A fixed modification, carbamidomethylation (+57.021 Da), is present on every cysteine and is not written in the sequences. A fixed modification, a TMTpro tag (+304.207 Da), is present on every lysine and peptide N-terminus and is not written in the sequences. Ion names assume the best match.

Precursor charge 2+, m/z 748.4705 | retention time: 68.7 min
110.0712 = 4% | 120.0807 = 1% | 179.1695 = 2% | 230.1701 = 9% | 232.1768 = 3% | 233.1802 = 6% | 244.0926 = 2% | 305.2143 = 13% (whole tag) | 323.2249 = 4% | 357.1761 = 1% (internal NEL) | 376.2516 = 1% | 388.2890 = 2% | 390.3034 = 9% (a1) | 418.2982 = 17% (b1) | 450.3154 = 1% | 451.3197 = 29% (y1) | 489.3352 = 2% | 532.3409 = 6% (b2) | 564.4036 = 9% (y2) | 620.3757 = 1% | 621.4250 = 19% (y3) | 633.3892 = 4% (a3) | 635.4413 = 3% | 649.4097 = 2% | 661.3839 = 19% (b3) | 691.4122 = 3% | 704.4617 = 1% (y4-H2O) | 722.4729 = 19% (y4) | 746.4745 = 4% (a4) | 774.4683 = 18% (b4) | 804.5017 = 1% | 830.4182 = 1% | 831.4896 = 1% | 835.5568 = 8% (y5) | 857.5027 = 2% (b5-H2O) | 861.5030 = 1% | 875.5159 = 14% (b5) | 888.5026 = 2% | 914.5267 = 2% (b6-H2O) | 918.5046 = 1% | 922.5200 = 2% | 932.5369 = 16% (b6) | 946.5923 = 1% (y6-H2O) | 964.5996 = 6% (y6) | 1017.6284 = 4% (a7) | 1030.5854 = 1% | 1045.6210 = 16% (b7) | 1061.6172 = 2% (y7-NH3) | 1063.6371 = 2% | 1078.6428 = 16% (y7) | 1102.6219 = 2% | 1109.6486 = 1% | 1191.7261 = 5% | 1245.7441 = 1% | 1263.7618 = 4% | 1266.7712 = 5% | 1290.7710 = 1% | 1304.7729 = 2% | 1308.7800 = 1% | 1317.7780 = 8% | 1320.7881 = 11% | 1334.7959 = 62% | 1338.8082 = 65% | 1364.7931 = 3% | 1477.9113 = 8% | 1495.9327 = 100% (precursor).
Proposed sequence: INELTGIK [99%]
Formula: C55[13C]14H120N12[15N]4O19
Monoisotopic mass: 1494.9267 Da
Intensity explained: 60%
Bond coverage: 7 of 7
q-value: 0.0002
From protein: 26S proteasome regulatory subunit 7 (Psmc2, Q63347)
Organism: Rattus norvegicus
Measured neutral mass: 1494.926 Da
Order not fixed by the main ion series: none

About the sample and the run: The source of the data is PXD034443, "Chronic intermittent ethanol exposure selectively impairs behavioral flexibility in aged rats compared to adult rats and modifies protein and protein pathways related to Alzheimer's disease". Sample source (organism): Rattus norvegicus. Experimental condition: material: hippocampus; time: aged (70 weeks old at start); tmt mix: ethanol gavage and water gavage rats; fraction: 10. The proteins had been digested by trypsin. MS/MS acquired on Q Exactive HF.